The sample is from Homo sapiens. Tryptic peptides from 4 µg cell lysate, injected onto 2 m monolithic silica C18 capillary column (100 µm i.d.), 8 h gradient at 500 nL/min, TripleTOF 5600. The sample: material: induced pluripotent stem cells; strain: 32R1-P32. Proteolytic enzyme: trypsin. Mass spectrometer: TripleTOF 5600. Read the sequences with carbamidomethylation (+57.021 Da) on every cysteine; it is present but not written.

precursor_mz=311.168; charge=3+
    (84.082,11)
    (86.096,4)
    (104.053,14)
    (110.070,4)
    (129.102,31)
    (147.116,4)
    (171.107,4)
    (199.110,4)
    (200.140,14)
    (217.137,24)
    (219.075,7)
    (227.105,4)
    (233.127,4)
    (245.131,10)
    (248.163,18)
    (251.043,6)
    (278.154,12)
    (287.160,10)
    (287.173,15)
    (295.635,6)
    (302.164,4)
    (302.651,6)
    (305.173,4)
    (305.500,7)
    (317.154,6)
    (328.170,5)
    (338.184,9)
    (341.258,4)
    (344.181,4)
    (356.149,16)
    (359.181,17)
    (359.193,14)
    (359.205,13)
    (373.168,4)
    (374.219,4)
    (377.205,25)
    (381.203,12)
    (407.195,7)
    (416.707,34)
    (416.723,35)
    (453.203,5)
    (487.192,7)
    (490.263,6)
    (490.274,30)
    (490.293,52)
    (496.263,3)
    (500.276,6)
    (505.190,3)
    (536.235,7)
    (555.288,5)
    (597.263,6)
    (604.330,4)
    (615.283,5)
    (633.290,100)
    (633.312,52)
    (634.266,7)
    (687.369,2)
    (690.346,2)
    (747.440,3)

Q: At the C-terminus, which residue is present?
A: Residue: lysine (K).

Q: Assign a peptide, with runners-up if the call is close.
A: VAKPEEMK, 0.99

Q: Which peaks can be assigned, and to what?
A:
- y2 +MK, 278.154
- y3 +E, 407.195
- y4 +E, 536.235
- y5 +P, 633.290
- y5^2, 317.154
- y6^2 +K, 381.203
- y7^2 +A, 416.723
- y1-18, 129.102
- y5-18, 615.283
- internal PEE, 356.149
- Imm-K-17, 84.082
- Imm-M, 104.053

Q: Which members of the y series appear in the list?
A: y2, y3, y4, y5, y6 and y7.

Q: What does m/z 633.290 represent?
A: The identity of the m/z 633.290 peak is y5: the last 5 residues (PEEMK), charge 1+.

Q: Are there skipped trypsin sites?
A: No, none.

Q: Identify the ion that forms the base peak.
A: The signal at m/z 633.290 is annotated y5: the last 5 residues (PEEMK), charge 1+.